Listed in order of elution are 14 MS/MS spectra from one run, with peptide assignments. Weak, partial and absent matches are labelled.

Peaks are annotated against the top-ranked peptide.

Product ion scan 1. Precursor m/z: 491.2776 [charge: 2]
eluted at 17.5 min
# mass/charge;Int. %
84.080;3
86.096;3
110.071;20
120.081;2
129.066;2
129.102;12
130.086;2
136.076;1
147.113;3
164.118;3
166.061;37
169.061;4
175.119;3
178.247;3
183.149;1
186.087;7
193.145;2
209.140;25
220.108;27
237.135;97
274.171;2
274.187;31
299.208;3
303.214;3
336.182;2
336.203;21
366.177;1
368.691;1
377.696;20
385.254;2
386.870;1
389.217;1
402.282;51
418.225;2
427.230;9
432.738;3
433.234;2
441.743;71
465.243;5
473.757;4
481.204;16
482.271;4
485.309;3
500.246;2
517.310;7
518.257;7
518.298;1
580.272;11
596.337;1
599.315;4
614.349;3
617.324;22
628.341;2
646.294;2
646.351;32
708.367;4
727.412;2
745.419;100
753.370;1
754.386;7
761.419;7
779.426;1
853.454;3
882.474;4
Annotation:
147.113 → y1 +K
303.214 → y2 +R
402.282 → y3 +V
517.310 → y4 +D
646.351 → y5 +E
745.419 → y6 +V
882.474 → y7 +H
441.743 → y7++
237.135 → b2 +VH
336.203 → b3 +V
465.243 → b4 +E
580.272 → b5 +D
418.225 → b7++ +VR
129.102 → y1-H2O
130.086 → y1-NH3
385.254 → y3-NH3
628.341 → y5-H2O
727.412 → y6-H2O
432.738 → y7-H2O++
433.234 → y7-NH3++
209.140 → a2
482.271 → prec-H2O++
366.177 → int(HVE)
481.204 → int(HVED)
500.246 → int(EDVR)
84.080 → imm(K-NH3)
110.071 → imm(H)
Leading candidate: VHVEDVRK
Est. probability: 99%
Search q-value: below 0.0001

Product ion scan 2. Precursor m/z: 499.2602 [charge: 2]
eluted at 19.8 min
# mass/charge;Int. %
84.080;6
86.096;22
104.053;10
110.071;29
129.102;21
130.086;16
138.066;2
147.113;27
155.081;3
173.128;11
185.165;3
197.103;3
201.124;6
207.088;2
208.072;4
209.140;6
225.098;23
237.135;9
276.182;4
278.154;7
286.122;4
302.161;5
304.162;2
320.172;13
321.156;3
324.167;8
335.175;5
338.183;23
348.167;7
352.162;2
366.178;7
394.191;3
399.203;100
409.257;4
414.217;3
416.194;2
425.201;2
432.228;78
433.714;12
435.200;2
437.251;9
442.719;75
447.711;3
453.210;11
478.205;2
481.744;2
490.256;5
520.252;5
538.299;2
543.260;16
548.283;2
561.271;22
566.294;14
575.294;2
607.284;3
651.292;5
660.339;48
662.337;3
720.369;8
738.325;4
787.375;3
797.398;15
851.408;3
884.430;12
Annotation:
147.113 → y1 +K
278.154 → y2 +M
335.175 → y3 +G
432.228 → y4 +P
561.271 → y5 +E
660.339 → y6 +V
797.398 → y7 +H
399.203 → y7++
884.430 → y8 +S
442.719 → y8++
201.124 → b2 +IS
338.183 → b3 +H
437.251 → b4 +V
566.294 → b5 +E
720.369 → b7 +PG
851.408 → b8 +M
129.102 → y1-H2O
130.086 → y1-NH3
414.217 → y4-H2O
543.260 → y5-H2O
433.714 → y8-H2O++
320.172 → b3-H2O
548.283 → b5-H2O
173.128 → a2
409.257 → a4
538.299 → a5
490.256 → prec-H2O++
155.081 → int(PG)
197.103 → int(SH-CO)
207.088 → int(SH-H2O)
209.140 → int(HV-CO)
225.098 → int(SH)
237.135 → int(HV)
286.122 → int(PGM)
324.167 → int(SHV)
348.167 → int(HVE-H2O)
366.178 → int(HVE)
453.210 → int(SHVE)
84.080 → imm(K-NH3)
86.096 → imm(L/I)
104.053 → imm(M)
110.071 → imm(H)
Leading candidate: ISHVEPGMK
Est. probability: 99%
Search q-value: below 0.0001

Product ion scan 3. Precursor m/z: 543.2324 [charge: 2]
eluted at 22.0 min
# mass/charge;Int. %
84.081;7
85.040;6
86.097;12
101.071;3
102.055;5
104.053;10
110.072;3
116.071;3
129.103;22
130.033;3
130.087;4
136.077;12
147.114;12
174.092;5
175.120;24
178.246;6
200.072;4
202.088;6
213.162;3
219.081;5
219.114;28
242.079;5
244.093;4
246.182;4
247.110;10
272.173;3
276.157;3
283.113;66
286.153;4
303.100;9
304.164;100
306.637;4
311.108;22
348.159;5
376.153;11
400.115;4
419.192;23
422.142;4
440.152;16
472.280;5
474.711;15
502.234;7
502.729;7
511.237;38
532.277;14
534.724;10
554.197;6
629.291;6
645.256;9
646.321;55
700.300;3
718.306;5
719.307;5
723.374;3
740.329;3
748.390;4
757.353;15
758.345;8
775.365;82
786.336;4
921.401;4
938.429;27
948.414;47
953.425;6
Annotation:
175.120 → y1 +R
304.164 → y2 +E
419.192 → y3 +D
532.277 → y4 +I
646.321 → y5 +N
775.365 → y6 +E
938.429 → y7 +Y
311.108 → b2 +M[+15.9949]Y
440.152 → b3 +E
554.197 → b4 +N
286.153 → y2-H2O
629.291 → y5-NH3
757.353 → y6-H2O
758.345 → y6-NH3
921.401 → y7-NH3
247.110 → b2-CH4SO
376.153 → b3-CH4SO
422.142 → b3-H2O
718.306 → b6-CH4SO
283.113 → a2
511.237 → prec-CH4SO++
534.724 → prec-NH3++
244.093 → int(EN)
86.097 → imm(L/I)
102.055 → imm(E)
104.053 → imm(M)
136.077 → imm(Y)
Leading candidate: M[+15.9949]YENIDER
Est. probability: 99%
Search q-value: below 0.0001

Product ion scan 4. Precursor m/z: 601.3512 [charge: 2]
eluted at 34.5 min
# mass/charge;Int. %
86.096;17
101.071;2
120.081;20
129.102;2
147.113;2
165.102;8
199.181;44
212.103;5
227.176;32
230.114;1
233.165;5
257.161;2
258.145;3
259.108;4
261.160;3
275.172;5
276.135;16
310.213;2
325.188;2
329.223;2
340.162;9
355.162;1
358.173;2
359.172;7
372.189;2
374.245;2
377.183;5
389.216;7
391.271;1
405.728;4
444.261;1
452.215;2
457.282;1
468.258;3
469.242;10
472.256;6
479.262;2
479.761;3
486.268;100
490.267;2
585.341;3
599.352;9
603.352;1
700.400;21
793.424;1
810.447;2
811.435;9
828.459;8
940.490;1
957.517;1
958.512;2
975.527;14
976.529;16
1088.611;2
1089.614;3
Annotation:
147.113 → y1 +K
275.172 → y2 +Q
389.216 → y3 +N
486.268 → y4 +P
599.352 → y5 +I
700.400 → y6 +T
828.459 → y7 +Q
975.527 → y8 +F
1088.611 → y9 +L
227.176 → b2 +IL
374.245 → b3 +F
603.352 → b5 +QT
129.102 → y1-H2O
257.161 → y2-H2O
258.145 → y2-NH3
372.189 → y3-NH3
468.258 → y4-H2O
469.242 → y4-NH3
810.447 → y7-H2O
811.435 → y7-NH3
405.728 → y7-H2O++
957.517 → y8-H2O
479.262 → y8-H2O++
585.341 → b5-H2O
199.181 → a2
212.103 → int(PN)
230.114 → int(QT)
233.165 → int(LF-CO)
261.160 → int(LF)
276.135 → int(FQ)
325.188 → int(IPN)
340.162 → int(PNQ)
359.172 → int(FQT-H2O)
377.183 → int(FQT)
490.267 → int(LFQT)
86.096 → imm(L/I)
101.071 → imm(Q)
120.081 → imm(F)
976.529 → y8 isotope
1089.614 → y9 isotope
Leading candidate: ILFQTIPNQK
Est. probability: 99%
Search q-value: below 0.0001

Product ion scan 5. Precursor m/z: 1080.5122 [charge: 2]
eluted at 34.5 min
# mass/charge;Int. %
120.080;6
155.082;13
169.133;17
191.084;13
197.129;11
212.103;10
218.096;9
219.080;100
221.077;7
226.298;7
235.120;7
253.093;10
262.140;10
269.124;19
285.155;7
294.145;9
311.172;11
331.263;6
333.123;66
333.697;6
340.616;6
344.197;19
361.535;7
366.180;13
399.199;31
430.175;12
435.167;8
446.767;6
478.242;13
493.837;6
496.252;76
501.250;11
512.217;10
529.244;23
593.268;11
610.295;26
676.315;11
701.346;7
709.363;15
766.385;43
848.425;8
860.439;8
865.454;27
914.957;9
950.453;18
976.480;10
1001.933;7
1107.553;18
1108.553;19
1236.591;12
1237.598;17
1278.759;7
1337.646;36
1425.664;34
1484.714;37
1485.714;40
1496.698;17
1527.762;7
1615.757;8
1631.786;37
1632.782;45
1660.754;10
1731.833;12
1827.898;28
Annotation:
262.140 → y2 +DK
399.199 → y3 +H
496.252 → y4 +P
610.295 → y5 +N
709.363 → y6 +V
766.385 → y7 +G
865.454 → y8 +V
1107.553 → y10 +NQ
1236.591 → y11 +E
1337.646 → y12 +T
1484.714 → y13 +F
1631.786 → y14 +F
1827.898 → y16 +PV
219.080 → b2 +M[+15.9949]A
333.123 → b3 +N
430.175 → b4 +P
529.244 → b5 +V
676.315 → b6 +F
478.242 → y4-H2O
593.268 → y5-NH3
848.425 → y8-NH3
976.480 → y9-NH3
155.082 → b2-CH4SO
269.124 → b3-CH4SO
366.180 → b4-CH4SO
512.217 → b5-NH3
191.084 → a2
501.250 → a5
169.133 → int(PV-CO)
197.129 → int(PV)
212.103 → int(NP)
235.120 → int(PH)
253.093 → int(HD)
285.155 → int(QVG)
311.172 → int(NPV)
344.197 → int(PVF)
120.080 → imm(F)
1108.553 → y10 isotope
1237.598 → y11 isotope
1485.714 → y13 isotope
1632.782 → y14 isotope
Leading candidate: M[+15.9949]ANPVFFTENQVGVNPHDK
Est. probability: 99%
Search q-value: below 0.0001

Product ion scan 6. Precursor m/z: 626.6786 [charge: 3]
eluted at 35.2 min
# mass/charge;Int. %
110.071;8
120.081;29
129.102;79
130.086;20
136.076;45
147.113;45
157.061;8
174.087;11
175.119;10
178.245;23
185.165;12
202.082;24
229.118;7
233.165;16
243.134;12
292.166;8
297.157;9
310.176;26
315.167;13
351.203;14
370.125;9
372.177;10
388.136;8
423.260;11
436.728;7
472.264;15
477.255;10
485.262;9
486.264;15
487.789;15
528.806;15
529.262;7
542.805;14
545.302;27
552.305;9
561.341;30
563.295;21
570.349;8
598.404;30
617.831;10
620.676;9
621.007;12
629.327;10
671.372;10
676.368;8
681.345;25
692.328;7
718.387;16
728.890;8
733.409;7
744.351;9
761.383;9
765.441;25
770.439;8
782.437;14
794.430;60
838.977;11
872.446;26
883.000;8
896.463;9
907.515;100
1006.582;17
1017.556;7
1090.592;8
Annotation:
147.113 → y1 +K
310.176 → y2 +Y
423.260 → y3 +I
552.305 → y4 +E
681.345 → y5 +E
794.430 → y6 +L
907.515 → y7 +L
1006.582 → y8 +V
718.387 → y12++
782.437 → y13++ +K
838.977 → y14++ +L
202.082 → b2 +NS
315.167 → b3 +L
629.327 → b6 +KGE
744.351 → b7 +D
872.446 → b8 +K
436.728 → b8++
486.264 → b9++ +V
542.805 → b10++ +L
129.102 → y1-H2O
130.086 → y1-NH3
292.166 → y2-H2O
297.157 → b3-H2O
477.255 → b9-H2O++
174.087 → a2
620.676 → prec-H2O+++
621.007 → prec-NH3+++
243.134 → int(LE)
372.177 → int(LEE)
485.262 → int(LLEE)
136.076 → imm(Y)
Leading candidate: NSLKGEDKVLLEEIYK
Est. probability: 99%
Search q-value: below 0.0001

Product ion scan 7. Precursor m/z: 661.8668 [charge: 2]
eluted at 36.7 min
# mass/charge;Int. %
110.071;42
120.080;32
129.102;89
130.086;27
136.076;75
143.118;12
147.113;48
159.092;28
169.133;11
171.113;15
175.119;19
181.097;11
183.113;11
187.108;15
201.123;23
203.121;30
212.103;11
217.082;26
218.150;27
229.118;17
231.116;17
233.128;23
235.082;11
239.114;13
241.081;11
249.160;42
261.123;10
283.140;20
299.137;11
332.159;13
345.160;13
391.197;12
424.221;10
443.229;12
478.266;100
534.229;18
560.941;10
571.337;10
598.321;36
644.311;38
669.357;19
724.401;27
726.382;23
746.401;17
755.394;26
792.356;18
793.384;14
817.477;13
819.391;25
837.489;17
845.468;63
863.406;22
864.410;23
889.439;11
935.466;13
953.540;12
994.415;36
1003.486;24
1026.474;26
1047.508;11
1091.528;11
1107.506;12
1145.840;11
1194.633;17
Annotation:
147.113 → y1 +K
218.150 → y2 +A
478.266 → y4 +PY
724.401 → y6 +FV
837.489 → y7 +I
1194.633 → y10 +GNW
746.401 → b6
845.468 → b7 +V
129.102 → y1-H2O
130.086 → y1-NH3
201.123 → y2-NH3
283.140 → b3-NH3
817.477 → a7
332.159 → int(PYA)
120.080 → imm(F)
136.076 → imm(Y)
159.092 → imm(W)
Leading candidate: KGNWIFVPYAK
Est. probability: 99%
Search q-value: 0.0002

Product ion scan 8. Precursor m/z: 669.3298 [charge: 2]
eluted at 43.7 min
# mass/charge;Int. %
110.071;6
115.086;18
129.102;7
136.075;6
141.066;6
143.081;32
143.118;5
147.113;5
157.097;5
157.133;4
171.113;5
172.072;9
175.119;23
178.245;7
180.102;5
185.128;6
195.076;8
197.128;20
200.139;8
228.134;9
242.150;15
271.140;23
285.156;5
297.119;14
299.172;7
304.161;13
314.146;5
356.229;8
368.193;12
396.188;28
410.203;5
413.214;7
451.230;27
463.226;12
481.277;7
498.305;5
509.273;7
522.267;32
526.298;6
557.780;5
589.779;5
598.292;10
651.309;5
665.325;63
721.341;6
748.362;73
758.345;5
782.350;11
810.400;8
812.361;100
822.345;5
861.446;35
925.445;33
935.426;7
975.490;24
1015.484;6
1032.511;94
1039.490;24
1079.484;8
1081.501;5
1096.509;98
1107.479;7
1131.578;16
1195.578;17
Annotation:
175.119 → y1 +R
304.161 → y2 +E
451.230 → y3 +F
522.267 → y4 +A
651.309 → y5 +E
782.350 → y6 +M
1096.509 → y9 +SNI
1195.578 → y10 +V
598.292 → y10++
143.081 → b2 +AA
242.150 → b3 +V
1079.484 → y9-NH3
589.779 → y10-NH3++
115.086 → a2
Leading candidate: AAVSNIMEAFER
Est. probability: 99%
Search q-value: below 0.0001

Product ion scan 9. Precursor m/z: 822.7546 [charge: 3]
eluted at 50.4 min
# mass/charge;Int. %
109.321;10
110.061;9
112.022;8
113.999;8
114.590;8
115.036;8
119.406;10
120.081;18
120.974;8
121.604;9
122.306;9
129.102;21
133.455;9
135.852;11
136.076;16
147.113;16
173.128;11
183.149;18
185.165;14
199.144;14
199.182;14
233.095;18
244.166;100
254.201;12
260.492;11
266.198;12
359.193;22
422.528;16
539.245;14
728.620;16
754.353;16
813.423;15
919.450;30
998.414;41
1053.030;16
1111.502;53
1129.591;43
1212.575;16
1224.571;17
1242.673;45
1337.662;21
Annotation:
147.113 → y1 +K
244.166 → y2 +P
359.193 → y3 +D
998.414 → y8
1111.502 → y9 +L
1337.662 → y11 +LI
919.450 → b8
1129.591 → b10 +PI
1242.673 → b11 +L
129.102 → y1-H2O
233.095 → int(MT)
539.245 → int(PENTP)
120.081 → imm(F)
136.076 → imm(Y)
Leading candidate: KTTFPENTPILILDEMTYDPK
Est. probability: 90%
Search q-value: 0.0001

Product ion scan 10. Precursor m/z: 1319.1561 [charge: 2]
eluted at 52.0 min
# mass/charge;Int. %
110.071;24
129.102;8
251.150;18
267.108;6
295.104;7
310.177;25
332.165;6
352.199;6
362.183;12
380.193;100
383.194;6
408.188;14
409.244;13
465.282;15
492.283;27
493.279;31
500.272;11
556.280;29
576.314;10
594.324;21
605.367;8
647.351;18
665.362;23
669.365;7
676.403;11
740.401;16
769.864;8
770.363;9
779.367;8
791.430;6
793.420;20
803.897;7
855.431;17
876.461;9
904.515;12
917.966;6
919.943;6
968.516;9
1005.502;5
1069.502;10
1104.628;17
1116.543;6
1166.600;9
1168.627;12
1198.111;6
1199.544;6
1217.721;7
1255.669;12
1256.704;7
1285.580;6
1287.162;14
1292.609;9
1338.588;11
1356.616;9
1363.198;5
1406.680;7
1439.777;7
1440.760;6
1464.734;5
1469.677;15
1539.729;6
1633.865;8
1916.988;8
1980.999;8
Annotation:
310.177 → y2 +YK
409.244 → y3 +V
556.280 → y4 +M[+15.9949]
669.365 → y5 +I
740.401 → y6 +A
855.431 → y7 +D
968.516 → y8 +L
1168.627 → y10 +SL
1439.777 → y13 +SAI
1198.111 → y21++
380.193 → b3 +IEH
493.279 → b4 +L
594.324 → b5 +T
665.362 → b6 +A
793.420 → b7 +Q
1069.502 → b9 +M[+15.9949]E
1285.580 → b11 +ES
1356.616 → b12 +A
1469.677 → b13 +I
129.102 → y1-H2O
492.283 → y4-CH4SO
605.367 → y5-CH4SO
676.403 → y6-CH4SO
791.430 → y7-CH4SO
904.515 → y8-CH4SO
1104.628 → y10-CH4SO
1217.721 → y11-CH4SO
1633.865 → y15-CH4SO
362.183 → b3-H2O
576.314 → b5-H2O
647.351 → b6-H2O
876.461 → b8-CH4SO
1005.502 → b9-CH4SO
1292.609 → b12-CH4SO
1338.588 → b12-H2O
769.864 → b14-H2O++
770.363 → b14-NH3++
352.199 → a3
465.282 → a4
1287.162 → prec-CH4SO++
251.150 → int(HL)
267.108 → int(EH)
332.165 → int(AIM[+15.9949])
110.071 → imm(H)
Leading candidate: IEHLTAQM[+15.9949]EESAISLLDAIM[+15.9949]VYK
Est. probability: 99%
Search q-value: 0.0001

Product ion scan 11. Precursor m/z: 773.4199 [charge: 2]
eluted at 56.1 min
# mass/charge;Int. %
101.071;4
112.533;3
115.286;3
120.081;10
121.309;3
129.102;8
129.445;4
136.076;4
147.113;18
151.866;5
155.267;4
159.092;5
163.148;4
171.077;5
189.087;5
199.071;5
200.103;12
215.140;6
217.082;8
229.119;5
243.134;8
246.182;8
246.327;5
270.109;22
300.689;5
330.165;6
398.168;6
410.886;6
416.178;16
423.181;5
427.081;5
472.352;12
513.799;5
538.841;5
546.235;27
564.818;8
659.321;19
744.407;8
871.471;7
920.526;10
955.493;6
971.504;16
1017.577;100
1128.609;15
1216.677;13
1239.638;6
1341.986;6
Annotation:
147.113 → y1 +K
246.182 → y2 +V
472.352 → y4 +LL
920.526 → y7 +FWD
1017.577 → y8 +P
1216.677 → y10 +AQ
229.119 → b2 +ID
330.165 → b3 +T
129.102 → y1-H2O
1128.609 → y9-NH3
564.818 → y9-NH3++
189.087 → int(DT-CO)
199.071 → int(DT-H2O)
200.103 → int(AQ)
217.082 → int(DT)
416.178 → int(DTAQ)
546.235 → int(PFWD)
659.321 → int(PFWDL)
101.071 → imm(Q)
120.081 → imm(F)
159.092 → imm(W)
Leading candidate: IDTAQPFWDLLVK
Est. probability: 99%
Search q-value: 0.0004

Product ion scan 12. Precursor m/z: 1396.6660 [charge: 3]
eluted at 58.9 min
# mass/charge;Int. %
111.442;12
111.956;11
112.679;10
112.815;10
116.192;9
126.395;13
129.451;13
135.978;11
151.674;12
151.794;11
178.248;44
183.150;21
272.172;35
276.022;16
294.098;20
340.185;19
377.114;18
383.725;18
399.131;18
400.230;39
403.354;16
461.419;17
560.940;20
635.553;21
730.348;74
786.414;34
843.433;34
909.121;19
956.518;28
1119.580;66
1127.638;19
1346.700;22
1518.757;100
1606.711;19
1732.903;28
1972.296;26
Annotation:
272.172 → y2 +PR
400.230 → y4 +GA
730.348 → y7 +TND
843.433 → y8 +L
956.518 → y9 +L
1119.580 → y10 +Y
1346.700 → y12 +NI
1518.757 → y14 +GD
1732.903 → y16 +TI
786.414 → b7
340.185 → int(PIE)
377.114 → int(NM[+15.9949]D)
Leading candidate: VPNSQFIQM[+15.9949]TSNM[+15.9949]DLQYSPIETIGDNIYLLTNDGAPR
Est. probability: 90%
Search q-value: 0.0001

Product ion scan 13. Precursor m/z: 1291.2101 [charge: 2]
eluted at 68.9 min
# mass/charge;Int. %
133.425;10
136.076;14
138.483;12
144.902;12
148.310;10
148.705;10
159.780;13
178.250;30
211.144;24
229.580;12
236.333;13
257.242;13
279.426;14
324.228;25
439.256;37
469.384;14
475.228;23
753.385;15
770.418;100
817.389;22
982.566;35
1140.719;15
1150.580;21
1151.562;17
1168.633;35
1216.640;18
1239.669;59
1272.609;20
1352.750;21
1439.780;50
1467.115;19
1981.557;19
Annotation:
475.228 → y4
770.418 → y7 +PVV
982.566 → y9 +LV
1168.633 → y11 +AD
1239.669 → y12 +A
1352.750 → y13 +I
1439.780 → y14 +S
324.228 → b3 +LIP
753.385 → y7-NH3
211.144 → int(IP)
439.256 → int(PLLD)
Leading candidate: LIPLLDFC[+57.0215]AVSIAADLVPVVGENR
Est. probability: 90%
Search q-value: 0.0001

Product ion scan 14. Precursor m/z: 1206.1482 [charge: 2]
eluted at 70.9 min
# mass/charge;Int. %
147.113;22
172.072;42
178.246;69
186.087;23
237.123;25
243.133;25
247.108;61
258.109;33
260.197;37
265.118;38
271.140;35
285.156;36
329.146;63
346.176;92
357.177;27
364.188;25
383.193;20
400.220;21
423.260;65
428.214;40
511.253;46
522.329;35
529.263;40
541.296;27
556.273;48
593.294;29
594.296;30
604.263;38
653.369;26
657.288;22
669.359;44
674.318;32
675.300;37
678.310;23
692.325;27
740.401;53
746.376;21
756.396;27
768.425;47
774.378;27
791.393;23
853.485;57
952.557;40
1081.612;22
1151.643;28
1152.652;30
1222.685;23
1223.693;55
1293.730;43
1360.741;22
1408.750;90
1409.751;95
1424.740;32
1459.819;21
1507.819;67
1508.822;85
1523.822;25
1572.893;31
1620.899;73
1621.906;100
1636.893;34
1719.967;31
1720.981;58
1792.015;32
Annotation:
147.113 → y1 +K
260.197 → y2 +L
423.260 → y3 +Y
522.329 → y4 +V
653.369 → y5 +M
740.401 → y6 +S
853.485 → y7 +L
952.557 → y8 +V
1151.643 → y10 +AQ
1222.685 → y11 +A
1293.730 → y12 +A
1408.750 → y13 +D
1620.899 → y15 +VI
265.118 → b2 +YT
364.188 → b3 +V
678.310 → b6 +ENA
791.393 → b7 +L
247.108 → b2-H2O
346.176 → b3-H2O
237.123 → a2
258.109 → int(DAA)
271.140 → int(AAQ)
329.146 → int(DAAA)
428.214 → int(ENAL)
1152.652 → y10 isotope
1409.751 → y13 isotope
1621.906 → y15 isotope
Leading candidate: YTVENALVIDAAAQVLSMVYLK
Est. probability: 45%
Also possible: YTVENAVLIDAAAQVLSMVYLK 30%; something unlisted 25%

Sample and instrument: This sample is of Prevotella intermedia ATCC 25611 = DSM 20706 origin. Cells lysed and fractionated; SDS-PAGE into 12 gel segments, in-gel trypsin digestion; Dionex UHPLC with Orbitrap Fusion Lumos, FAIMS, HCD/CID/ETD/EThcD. Experimental condition: strain: ATCC 25611. The peptides come from proteins digested with trypsin. Spectrometer: Orbitrap Fusion Lumos.